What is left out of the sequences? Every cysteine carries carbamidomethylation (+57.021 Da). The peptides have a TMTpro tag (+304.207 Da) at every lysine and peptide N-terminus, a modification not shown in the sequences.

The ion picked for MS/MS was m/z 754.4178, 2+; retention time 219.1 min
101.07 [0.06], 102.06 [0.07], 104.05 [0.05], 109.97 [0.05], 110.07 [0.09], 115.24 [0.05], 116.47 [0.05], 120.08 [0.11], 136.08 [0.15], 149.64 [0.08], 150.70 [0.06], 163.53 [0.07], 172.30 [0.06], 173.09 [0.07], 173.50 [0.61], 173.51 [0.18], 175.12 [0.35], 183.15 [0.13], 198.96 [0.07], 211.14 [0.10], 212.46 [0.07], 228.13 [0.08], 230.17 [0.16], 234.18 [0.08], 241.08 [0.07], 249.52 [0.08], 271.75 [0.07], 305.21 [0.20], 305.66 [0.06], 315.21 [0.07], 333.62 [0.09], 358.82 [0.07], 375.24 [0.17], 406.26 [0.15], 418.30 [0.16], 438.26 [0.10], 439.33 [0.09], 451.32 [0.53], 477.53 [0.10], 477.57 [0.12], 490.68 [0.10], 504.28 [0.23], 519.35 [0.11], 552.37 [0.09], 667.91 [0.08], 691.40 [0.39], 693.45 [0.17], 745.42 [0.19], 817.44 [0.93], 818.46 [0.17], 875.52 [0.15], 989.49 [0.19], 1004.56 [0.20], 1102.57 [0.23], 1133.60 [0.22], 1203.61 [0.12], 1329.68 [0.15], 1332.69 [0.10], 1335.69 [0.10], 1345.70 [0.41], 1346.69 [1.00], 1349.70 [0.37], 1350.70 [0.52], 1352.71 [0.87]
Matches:
* TLGDLAEELSR (0.99)
Modifications: only the fixed ones | Calculated mass: 1506.8214 Da | Bonds covered: 7 of 10 | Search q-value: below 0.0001 | Protein match: Protein misato homolog 1 (Msto1, Q2YDW2) | Residues: 505-515 | Residues whose order the peaks leave open: G3-D4, L5-A6, L9-S10
Assignments: y1 at 175.12, y3 at 375.24, y4 at 504.28, y7 at 817.44, y9 at 989.49, y10 at 1102.57, b1 at 406.26, b2 at 519.35, b4 at 691.40, b6 at 875.52, b7 at 1004.56, b8 at 1133.60, precursor-H2O++ at 745.42, E immonium at 102.06, intact tag at 305.21

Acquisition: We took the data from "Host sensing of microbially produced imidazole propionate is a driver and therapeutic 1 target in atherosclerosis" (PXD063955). Species sampled: Mus musculus. Proteins were proteolysed with trypsin. Data were collected with HCD fragmentation on Orbitrap Fusion.